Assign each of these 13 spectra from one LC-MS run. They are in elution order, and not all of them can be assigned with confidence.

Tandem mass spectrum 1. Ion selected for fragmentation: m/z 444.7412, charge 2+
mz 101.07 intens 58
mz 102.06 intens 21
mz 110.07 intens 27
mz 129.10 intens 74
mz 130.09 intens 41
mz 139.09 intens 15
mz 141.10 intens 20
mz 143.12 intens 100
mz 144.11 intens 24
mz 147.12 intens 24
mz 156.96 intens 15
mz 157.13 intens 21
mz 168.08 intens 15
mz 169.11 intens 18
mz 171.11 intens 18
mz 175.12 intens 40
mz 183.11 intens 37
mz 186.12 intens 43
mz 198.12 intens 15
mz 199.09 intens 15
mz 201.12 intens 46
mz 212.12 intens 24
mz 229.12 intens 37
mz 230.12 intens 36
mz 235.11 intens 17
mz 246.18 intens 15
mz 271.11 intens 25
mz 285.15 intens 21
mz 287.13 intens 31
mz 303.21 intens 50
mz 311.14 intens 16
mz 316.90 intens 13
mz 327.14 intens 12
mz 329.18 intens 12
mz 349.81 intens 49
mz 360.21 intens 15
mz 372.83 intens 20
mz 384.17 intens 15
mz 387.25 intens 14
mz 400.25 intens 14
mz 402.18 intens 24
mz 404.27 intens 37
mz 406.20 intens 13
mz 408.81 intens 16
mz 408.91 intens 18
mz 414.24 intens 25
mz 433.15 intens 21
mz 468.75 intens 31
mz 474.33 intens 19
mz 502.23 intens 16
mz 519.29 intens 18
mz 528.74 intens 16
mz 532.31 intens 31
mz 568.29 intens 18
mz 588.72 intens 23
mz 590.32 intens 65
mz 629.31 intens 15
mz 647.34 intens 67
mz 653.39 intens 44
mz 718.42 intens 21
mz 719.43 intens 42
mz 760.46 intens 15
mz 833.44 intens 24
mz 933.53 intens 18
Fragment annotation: {"246.18": "y(2) +VK", "303.21": "y(3) +G", "532.31": "y(5) +TQ", "647.34": "y(6) +D", "129.10": "y(1)-H2O", "414.24": "y(4)-NH3", "629.31": "y(6)-H2O", "101.07": "a(2)"}
Likeliest peptide: GALDTQGVK
Match confidence: very likely, 90%
Not ruled out: nothing close
Modified residues: none | Share of listed intensity explained: 19% | Source protein: Small ribosomal subunit protein uS12 (rpsL, Q8NT21) | Protein positions: 100-108

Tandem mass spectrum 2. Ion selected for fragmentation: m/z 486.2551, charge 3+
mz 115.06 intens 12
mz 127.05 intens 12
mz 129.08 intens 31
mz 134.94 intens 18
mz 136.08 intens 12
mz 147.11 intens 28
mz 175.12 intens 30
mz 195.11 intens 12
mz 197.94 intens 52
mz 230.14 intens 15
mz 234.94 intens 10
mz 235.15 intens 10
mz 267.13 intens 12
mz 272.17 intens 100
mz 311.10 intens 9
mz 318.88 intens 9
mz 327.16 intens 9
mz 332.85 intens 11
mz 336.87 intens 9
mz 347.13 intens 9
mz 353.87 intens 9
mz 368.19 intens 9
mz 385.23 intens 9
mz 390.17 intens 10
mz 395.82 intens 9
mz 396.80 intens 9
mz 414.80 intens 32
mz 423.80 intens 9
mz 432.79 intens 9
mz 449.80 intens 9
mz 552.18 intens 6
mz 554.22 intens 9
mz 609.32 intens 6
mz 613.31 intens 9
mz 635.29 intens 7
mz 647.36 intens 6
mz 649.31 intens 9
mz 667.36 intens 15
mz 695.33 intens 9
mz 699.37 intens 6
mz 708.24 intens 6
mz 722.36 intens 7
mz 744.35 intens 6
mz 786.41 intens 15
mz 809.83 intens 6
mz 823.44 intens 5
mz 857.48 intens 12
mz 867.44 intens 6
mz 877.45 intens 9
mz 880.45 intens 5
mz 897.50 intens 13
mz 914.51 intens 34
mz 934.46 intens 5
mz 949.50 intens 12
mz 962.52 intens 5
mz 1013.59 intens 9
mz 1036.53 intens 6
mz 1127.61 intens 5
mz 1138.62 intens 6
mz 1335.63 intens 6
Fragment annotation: {"147.11": "y(1) +K", "857.48": "y(8)", "914.51": "y(9) +G", "1013.59": "y(10) +V", "1127.61": "y(12) +GG"}
Likeliest peptide: AGSNGGVGLRGPGETK
Match confidence: very likely, 90%
Not ruled out: nothing close
Modified residues: none | Share of listed intensity explained: 11% | Source protein: GTPase HflX (hflX, Q8NP76) | Protein positions: 205-220

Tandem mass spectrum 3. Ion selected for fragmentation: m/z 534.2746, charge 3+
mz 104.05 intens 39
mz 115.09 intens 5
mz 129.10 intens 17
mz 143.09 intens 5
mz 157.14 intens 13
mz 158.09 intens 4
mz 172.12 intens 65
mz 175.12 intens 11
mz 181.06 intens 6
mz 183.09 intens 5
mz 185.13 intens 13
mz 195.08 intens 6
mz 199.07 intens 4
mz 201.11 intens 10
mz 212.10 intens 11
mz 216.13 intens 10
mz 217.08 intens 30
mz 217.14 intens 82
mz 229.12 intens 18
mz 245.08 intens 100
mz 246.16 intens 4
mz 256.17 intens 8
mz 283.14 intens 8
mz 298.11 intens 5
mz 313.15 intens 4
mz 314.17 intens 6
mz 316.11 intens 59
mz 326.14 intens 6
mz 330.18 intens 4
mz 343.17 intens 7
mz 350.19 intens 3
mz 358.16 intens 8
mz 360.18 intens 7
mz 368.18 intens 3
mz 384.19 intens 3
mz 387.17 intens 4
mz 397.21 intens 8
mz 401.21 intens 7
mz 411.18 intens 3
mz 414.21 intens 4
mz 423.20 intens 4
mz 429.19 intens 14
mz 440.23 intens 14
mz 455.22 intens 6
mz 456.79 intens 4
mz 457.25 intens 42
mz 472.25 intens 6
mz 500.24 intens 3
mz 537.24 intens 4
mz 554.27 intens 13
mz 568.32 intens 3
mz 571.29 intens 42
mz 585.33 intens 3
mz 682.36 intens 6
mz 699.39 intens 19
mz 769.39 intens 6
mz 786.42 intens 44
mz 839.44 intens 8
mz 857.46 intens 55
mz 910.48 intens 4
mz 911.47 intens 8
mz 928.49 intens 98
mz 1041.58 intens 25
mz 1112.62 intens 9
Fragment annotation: {"175.12": "y(1) +R", "246.16": "y(2) +A", "457.25": "y(4) +PN", "571.29": "y(5) +N", "699.39": "y(6) +K", "350.19": "y(6)²⁺", "786.42": "y(7) +S", "857.46": "y(8) +A", "928.49": "y(9) +A", "1041.58": "y(10) +I", "1112.62": "y(11) +A", "158.09": "y(1)-NH3", "343.17": "y(3)-NH3", "440.23": "y(4)-NH3", "554.27": "y(5)-NH3", "682.36": "y(6)-NH3", "769.39": "y(7)-NH3", "839.44": "y(8)-H2O", "910.48": "y(9)-H2O", "911.47": "y(9)-NH3", "217.14": "a(2)", "185.13": "internal-AI", "212.10": "internal-NP", "216.13": "internal-SK", "217.08": "internal-DE-CO", "245.08": "internal-DE", "256.17": "internal-AIA", "316.11": "internal-DEA", "326.14": "internal-NPN", "330.18": "internal-SKN", "429.19": "internal-IDEA", "104.05": "imm. M"}
Likeliest peptide: MIDEAIAASKNPNAR
Match confidence: near certain, 99%
Not ruled out: nothing close
Modified residues: none | Share of listed intensity explained: 76% | Source protein: Phosphotransferase system, fructose-specific IIC component (Cgl1936, Q8NP80) | Protein positions: 193-207

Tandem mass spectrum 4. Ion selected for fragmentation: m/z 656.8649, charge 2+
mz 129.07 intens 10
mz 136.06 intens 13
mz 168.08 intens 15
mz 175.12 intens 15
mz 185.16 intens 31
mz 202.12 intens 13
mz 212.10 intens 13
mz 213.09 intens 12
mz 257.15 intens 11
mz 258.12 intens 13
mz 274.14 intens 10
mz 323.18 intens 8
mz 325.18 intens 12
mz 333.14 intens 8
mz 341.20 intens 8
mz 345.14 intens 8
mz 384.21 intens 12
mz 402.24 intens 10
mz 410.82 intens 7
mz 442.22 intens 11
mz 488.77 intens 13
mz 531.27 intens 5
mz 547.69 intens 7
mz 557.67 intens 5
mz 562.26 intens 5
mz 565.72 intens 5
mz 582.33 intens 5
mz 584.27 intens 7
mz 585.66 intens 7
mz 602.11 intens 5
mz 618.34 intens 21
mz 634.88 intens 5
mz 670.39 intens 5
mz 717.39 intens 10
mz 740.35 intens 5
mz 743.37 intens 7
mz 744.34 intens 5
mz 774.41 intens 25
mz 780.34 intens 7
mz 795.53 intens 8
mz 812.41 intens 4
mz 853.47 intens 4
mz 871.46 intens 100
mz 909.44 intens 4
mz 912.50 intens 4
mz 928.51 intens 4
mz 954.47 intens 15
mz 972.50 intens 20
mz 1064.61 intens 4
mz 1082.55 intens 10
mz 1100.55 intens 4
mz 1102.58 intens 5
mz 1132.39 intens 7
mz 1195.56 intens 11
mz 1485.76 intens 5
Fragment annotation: {"175.12": "y(1) +R", "402.24": "y(3) +QV", "717.39": "y(6) +VSE", "774.41": "y(7) +G", "871.46": "y(8) +P", "972.50": "y(9) +T", "1100.55": "y(10) +Q", "853.47": "y(8)-H2O", "1082.55": "y(10)-H2O", "185.16": "a(2)", "345.14": "internal-SEQ"}
Likeliest peptide: VLQTPGVSEQVR
Match confidence: very likely, 90%
Not ruled out: nothing close
Modified residues: none | Share of listed intensity explained: 39% | Source protein: L-glutamate gamma-semialdehyde dehydrogenase (Cgl0099, Q8NU48) | Protein positions: 1039-1050

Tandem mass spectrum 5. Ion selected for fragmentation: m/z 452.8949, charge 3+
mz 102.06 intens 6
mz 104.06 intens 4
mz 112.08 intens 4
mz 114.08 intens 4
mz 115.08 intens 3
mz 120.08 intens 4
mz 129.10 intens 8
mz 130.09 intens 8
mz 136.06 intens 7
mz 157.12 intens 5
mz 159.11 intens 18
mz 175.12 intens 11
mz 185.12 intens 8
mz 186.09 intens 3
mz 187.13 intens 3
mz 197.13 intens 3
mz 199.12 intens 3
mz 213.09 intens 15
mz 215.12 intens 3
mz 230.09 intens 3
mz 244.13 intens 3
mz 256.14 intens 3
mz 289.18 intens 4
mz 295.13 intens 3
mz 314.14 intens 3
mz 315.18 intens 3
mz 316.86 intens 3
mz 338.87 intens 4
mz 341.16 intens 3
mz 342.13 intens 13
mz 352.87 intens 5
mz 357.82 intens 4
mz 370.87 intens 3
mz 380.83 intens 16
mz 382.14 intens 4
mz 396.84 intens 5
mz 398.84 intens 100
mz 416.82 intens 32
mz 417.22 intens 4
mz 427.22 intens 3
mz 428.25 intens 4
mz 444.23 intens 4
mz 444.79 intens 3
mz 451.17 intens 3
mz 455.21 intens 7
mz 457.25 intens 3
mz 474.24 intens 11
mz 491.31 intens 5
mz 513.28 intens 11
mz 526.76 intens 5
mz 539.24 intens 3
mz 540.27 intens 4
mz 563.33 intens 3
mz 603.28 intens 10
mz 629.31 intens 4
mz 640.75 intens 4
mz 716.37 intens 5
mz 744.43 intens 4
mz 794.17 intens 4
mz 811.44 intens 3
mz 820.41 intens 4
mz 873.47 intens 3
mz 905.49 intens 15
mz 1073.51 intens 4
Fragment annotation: {"175.12": "y(1) +R", "417.22": "y(4) +GNA", "474.24": "y(5) +G", "603.28": "y(6) +E", "716.37": "y(7) +I", "1073.51": "y(10) +DEL", "811.44": "y(8)-H2O", "159.11": "a(2)"}
Likeliest peptide: SVPDELIEGGNAR
Match confidence: very likely, 90%
Not ruled out: nothing close
Modified residues: none | Share of listed intensity explained: 14% | Source protein: DNA gyrase subunit B (gyrB, Q8NUD3) | Protein positions: 176-188

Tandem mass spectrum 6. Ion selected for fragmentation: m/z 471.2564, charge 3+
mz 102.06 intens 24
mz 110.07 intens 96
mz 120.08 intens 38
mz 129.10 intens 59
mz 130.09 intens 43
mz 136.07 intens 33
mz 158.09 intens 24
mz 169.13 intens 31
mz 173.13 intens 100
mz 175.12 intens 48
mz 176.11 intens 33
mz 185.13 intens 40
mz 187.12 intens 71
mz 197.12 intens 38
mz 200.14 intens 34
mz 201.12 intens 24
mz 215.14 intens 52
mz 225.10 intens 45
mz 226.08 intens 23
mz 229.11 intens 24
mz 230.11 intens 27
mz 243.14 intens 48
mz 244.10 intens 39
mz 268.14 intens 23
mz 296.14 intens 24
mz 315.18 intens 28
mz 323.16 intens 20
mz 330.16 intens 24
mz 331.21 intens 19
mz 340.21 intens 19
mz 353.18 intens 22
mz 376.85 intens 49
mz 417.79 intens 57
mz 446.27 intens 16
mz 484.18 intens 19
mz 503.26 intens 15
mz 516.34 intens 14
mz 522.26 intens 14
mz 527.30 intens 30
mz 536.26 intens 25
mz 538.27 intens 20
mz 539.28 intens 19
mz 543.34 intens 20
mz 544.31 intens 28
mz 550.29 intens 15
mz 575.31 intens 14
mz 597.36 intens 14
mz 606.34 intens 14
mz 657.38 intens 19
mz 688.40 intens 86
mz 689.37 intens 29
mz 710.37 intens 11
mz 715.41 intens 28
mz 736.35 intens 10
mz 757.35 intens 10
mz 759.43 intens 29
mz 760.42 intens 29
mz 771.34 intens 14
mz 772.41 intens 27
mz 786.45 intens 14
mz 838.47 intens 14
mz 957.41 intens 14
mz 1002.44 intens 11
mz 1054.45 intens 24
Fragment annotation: {"175.12": "y(1) +R", "446.27": "y(4) +VAT", "575.31": "y(5) +E", "688.40": "y(6) +L", "759.43": "y(7) +A", "215.14": "b(2) +LT", "330.16": "b(3) +D", "158.09": "y(1)-NH3", "110.07": "imm. H"}
Likeliest peptide: LTDVSHALEVATR
Match confidence: near certain, 99%
Not ruled out: nothing close
Modified residues: none | Share of listed intensity explained: 20% | Source protein: Methionine aminopeptidase (map, Q8NSV9) | Protein positions: 152-164

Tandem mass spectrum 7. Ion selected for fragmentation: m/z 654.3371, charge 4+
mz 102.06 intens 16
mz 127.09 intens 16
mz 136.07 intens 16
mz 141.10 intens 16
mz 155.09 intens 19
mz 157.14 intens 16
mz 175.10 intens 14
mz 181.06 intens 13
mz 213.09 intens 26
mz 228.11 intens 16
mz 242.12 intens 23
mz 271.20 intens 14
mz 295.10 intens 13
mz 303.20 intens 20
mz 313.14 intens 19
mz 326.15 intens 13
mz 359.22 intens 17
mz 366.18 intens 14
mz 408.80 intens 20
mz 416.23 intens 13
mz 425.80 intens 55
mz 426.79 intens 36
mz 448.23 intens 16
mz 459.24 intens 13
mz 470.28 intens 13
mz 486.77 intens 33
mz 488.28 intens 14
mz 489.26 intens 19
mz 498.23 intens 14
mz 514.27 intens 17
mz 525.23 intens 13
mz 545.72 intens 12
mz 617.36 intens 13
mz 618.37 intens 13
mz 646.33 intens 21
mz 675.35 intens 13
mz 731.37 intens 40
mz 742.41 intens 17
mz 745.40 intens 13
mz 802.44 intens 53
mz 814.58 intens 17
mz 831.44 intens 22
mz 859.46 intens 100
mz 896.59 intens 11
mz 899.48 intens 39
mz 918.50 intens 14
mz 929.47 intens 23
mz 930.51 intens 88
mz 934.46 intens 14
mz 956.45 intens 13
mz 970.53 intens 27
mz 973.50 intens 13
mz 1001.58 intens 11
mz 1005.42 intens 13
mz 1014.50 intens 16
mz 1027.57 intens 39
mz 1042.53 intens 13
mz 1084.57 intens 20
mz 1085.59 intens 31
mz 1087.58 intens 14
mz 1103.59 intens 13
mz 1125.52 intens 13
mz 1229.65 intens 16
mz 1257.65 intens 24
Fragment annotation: {"802.44": "y(7)", "859.46": "y(8) +G", "930.51": "y(9) +A", "1027.57": "y(10) +P", "514.27": "y(10)²⁺", "1084.57": "y(11) +G", "1085.59": "y(22)-NH3²⁺", "448.23": "internal-AGYR", "136.07": "imm. Y"}
Likeliest peptide: ESNPDAGYRVVALSAGPAGGEEALRK
Match confidence: toss-up, 60%
Not ruled out: nothing close

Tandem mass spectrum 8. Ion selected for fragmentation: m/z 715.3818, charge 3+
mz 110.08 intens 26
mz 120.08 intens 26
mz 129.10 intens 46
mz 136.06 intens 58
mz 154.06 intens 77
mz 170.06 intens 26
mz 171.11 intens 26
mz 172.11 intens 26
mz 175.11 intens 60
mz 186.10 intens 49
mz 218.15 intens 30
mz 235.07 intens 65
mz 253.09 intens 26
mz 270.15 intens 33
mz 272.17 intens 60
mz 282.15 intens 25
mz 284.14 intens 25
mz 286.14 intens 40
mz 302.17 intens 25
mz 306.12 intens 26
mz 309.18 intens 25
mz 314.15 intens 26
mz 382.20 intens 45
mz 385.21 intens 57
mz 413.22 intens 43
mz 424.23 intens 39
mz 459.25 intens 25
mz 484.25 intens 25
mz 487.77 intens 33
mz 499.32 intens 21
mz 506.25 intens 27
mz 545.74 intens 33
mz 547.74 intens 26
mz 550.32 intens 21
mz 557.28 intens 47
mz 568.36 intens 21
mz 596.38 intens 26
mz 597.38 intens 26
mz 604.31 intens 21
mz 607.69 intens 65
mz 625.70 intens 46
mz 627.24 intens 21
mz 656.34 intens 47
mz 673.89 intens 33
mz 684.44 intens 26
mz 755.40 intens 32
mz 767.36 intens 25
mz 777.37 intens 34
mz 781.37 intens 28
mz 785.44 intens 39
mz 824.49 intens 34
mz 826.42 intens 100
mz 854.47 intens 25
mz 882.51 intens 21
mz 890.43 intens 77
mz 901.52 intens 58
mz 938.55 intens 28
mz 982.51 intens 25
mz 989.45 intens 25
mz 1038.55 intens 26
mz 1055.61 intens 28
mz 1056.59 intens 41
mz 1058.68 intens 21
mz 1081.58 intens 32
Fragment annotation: {"272.17": "y(2) +PR", "684.44": "y(6)", "1056.59": "y(10)", "235.07": "b(2) +SM[Oxidation]", "989.45": "b(9)", "882.51": "y(8)-H2O"}
Likeliest peptide: SM[Oxidation]VTSRPDVVGVDTSVILPR
Match confidence: very likely, 90%
Not ruled out: nothing close
Modified residues: oxidation on M2 | Share of listed intensity explained: 10% | Source protein: Glycine--tRNA ligase (glyQS, Q8NNC6) | Protein positions: 54-73

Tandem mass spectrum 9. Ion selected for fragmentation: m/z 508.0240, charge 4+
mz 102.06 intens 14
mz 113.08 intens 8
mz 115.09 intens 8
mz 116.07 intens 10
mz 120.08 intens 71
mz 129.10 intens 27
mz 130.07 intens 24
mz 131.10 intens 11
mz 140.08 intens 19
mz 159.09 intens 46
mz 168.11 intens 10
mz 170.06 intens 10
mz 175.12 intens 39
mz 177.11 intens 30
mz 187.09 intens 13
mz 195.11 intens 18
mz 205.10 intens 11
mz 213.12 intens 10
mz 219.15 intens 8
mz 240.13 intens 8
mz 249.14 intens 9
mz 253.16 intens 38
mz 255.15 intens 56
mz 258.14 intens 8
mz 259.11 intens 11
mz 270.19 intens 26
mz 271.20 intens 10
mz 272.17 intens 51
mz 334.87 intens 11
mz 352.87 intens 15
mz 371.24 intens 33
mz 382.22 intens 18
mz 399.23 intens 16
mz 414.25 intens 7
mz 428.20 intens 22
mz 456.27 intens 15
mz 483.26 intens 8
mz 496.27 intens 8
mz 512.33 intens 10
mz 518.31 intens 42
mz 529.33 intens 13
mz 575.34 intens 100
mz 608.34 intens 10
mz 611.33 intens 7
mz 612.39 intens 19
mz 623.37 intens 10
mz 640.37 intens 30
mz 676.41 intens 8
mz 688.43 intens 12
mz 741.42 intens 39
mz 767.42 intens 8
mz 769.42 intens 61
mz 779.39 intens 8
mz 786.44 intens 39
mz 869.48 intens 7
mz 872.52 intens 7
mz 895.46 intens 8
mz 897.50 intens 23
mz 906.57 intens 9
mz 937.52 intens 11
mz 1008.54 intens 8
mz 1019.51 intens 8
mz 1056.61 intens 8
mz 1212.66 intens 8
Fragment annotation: {"175.12": "y(1) +R", "272.17": "y(2) +P", "371.24": "y(3) +V", "518.31": "y(4) +F", "575.34": "y(5) +G", "688.43": "y(6) +I", "399.23": "b(3) +LRE", "512.33": "b(4) +L", "640.37": "b(5) +Q", "769.42": "b(6) +E", "897.50": "b(7) +K", "255.15": "y(2)-NH3", "253.16": "b(2)-NH3", "741.42": "a(6)", "258.14": "internal-EK", "102.06": "imm. E", "120.08": "imm. F", "159.09": "imm. W"}
Likeliest peptide: LRELQEKWEEIGFVPR
Match confidence: near certain, 99%
Not ruled out: nothing close
Modified residues: none | Share of listed intensity explained: 54% | Source protein: DNA repair ATPase (cgR_1776, A0AB72VBL6) | Protein positions: 352-367

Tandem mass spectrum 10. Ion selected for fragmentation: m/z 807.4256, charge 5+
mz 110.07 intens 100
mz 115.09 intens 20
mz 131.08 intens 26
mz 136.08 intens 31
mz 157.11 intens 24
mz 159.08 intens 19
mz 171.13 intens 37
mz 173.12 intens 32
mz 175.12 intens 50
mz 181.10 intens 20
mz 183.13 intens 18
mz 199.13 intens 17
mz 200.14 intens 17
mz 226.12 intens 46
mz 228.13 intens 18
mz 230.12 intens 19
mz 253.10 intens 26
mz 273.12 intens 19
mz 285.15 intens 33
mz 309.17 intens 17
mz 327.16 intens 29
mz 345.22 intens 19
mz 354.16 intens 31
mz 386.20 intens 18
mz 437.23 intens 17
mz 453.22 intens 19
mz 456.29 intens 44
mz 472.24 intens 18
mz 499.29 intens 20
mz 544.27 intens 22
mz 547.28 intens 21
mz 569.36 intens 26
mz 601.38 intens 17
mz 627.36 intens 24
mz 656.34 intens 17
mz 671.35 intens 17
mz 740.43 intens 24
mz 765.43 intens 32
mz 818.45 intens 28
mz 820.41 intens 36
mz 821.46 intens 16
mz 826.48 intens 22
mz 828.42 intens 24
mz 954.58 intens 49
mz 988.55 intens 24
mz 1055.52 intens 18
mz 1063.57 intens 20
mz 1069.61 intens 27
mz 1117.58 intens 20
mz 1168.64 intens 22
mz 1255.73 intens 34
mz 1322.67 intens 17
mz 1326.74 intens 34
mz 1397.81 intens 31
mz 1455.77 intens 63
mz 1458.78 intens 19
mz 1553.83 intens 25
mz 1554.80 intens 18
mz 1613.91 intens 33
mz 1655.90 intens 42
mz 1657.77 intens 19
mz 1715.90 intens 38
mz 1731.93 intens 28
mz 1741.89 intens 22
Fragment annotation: {"175.12": "y(1) +R", "1458.78": "b(12)", "671.35": "b(17)³⁺", "627.36": "y(5)-NH3", "740.43": "y(6)-NH3", "1063.57": "y(9)-NH3", "1655.90": "y(30)-NH3²⁺", "1055.52": "b(8)-NH3", "1741.89": "b(15)-H2O", "110.07": "imm. H", "136.08": "imm. Y"}
Likeliest peptide: RQEEYRPLALTTVTTHDLPPTAGYLEGEHIALRER
Match confidence: toss-up, 60%
Not ruled out: nothing close
Likely also present: SANLGVPQTVEASVDKQEIPALR (3+, m/z 808.10): y(4) 456.29, y(7) 826.48, y(8) 954.58, y(12) 1326.74, y(13) 1455.77

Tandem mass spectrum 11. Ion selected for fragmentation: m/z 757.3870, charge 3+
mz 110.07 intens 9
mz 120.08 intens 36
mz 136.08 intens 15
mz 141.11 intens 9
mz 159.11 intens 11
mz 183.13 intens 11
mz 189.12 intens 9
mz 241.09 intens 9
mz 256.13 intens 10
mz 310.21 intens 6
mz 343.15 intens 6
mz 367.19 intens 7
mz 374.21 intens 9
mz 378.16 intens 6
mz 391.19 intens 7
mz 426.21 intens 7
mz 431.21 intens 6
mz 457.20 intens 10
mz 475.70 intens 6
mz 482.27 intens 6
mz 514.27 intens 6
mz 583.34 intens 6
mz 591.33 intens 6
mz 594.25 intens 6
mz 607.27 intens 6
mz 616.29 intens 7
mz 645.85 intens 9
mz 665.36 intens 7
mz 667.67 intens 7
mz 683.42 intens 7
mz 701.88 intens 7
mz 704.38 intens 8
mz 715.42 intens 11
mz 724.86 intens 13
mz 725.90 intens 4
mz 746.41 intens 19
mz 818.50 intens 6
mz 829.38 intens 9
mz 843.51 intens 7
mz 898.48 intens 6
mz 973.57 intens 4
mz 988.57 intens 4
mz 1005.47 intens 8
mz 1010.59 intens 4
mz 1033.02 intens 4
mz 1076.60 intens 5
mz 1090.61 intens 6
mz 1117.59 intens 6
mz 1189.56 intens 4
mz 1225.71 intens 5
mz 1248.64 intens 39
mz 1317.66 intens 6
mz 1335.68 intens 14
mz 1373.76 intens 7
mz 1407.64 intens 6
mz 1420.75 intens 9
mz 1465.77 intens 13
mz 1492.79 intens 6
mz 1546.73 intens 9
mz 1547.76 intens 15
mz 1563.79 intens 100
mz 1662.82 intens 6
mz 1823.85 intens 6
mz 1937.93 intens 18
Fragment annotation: {"591.33": "b(5)", "1248.64": "b(11)", "1335.68": "b(12) +S", "1563.79": "b(14) +ID", "1005.47": "y(10)-NH3", "1662.82": "y(16)-NH3", "1317.66": "b(12)-H2O", "1546.73": "b(14)-NH3", "1033.02": "b(19)-NH3²⁺", "136.08": "imm. Y"}
Likeliest peptide: RAYVTLREGSDSIDIFNGSVA
Match confidence: toss-up, 60%
Not ruled out: nothing close

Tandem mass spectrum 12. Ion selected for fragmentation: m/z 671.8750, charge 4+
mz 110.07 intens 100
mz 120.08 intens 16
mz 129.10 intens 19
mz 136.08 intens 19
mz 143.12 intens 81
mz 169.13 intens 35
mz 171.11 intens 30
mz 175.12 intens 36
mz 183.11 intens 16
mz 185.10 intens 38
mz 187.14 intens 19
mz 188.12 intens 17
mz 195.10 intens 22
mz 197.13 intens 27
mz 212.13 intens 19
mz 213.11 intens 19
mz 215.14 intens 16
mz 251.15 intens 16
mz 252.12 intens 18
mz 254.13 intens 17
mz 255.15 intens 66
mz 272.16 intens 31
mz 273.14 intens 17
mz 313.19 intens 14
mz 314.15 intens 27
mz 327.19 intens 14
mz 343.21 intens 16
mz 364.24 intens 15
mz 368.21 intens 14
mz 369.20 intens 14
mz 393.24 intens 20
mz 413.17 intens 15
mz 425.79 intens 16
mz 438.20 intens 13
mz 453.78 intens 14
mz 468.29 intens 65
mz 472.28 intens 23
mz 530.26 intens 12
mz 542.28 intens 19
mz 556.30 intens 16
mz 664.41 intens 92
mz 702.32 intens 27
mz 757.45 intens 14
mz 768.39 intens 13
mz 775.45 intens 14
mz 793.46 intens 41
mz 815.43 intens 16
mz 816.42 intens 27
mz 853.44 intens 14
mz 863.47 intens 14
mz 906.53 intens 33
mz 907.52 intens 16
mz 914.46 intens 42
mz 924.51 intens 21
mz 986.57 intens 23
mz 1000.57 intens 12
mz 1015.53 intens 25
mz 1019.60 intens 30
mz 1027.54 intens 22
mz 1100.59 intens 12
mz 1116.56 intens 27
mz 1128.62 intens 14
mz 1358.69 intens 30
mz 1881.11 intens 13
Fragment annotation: {"175.12": "y(1) +R", "468.29": "y(4) +PVP", "664.41": "y(6) +PV", "793.46": "y(7) +E", "906.53": "y(8) +I", "453.78": "y(8)²⁺", "171.11": "b(2) +GL", "255.15": "y(2)-NH3", "775.45": "y(7)-H2O", "1100.59": "b(20)-NH3²⁺", "143.12": "a(2)", "272.16": "a(3)", "702.32": "internal-PDRGFE", "110.07": "imm. H", "120.08": "imm. F"}
Likeliest peptide: GLETTLVPDRGFELHLIEPVPVPR
Match confidence: very likely, 90%
Not ruled out: nothing close
Modified residues: none | Share of listed intensity explained: 41% | Source protein: UDP-N-acetylglucosamine--N-acetylmuramyl-(pentapeptide) pyrophosphoryl-undecaprenol N-acetylglucosamine transferase (murG, Q8NNN5) | Protein positions: 40-63

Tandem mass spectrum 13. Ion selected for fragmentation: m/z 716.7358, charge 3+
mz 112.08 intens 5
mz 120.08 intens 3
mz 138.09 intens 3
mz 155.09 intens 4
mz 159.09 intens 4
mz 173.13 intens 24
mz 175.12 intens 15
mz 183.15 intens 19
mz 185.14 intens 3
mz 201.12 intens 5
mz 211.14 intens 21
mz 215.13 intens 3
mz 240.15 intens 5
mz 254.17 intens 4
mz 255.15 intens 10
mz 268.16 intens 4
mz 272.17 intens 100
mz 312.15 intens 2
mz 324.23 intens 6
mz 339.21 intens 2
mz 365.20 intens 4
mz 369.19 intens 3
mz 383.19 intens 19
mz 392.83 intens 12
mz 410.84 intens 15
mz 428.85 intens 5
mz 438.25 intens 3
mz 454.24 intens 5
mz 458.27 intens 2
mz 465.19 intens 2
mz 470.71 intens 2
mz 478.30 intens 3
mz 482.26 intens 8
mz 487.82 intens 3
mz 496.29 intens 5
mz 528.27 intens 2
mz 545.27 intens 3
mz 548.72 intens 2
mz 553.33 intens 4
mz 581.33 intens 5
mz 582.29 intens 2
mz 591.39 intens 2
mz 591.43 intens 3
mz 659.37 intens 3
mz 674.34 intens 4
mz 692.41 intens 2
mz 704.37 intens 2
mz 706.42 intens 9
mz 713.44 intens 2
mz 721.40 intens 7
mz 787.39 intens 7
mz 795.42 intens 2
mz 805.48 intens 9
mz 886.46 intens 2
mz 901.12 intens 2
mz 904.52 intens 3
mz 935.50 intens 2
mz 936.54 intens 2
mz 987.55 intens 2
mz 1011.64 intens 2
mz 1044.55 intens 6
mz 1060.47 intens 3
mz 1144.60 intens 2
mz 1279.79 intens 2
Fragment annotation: {"175.12": "y(1) +R", "272.17": "y(2) +P", "545.27": "y(5) +SAD", "787.39": "y(7) +IE", "886.46": "y(8) +V", "1044.55": "y(10) +GT", "201.12": "b(2) +TV", "255.15": "y(2)-NH3", "369.19": "y(3)-H2O", "173.13": "a(2)", "183.15": "internal-PL-CO", "211.14": "internal-PL", "268.16": "internal-IPG", "324.23": "internal-PLI", "383.19": "internal-PGID", "482.26": "internal-PGIDV", "581.33": "internal-PGIDVV", "591.39": "internal-PLIPGI"}
Likeliest peptide: TVPLIPGIDVVGTVIESADPR
Match confidence: very likely, 90%
Not ruled out: nothing close
Modified residues: none | Share of listed intensity explained: 61% | Source protein: NADPH:quinone reductase and related Zn-dependent oxidoreductases (Cgl2537, Q8NMN4) | Protein positions: 70-90

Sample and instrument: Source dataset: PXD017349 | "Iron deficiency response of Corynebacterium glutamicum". Taxonomy: Corynebacterium glutamicum ATCC 13032. Sample details: strain: ATCC 13032; genotype: wild type; material: cells; medium: glucose minimal medium; time: late exponential phase; treatment: regular iron; dose: 36 µM iron. Enzyme: trypsin. The spectra were recorded on TripleTOF 6600.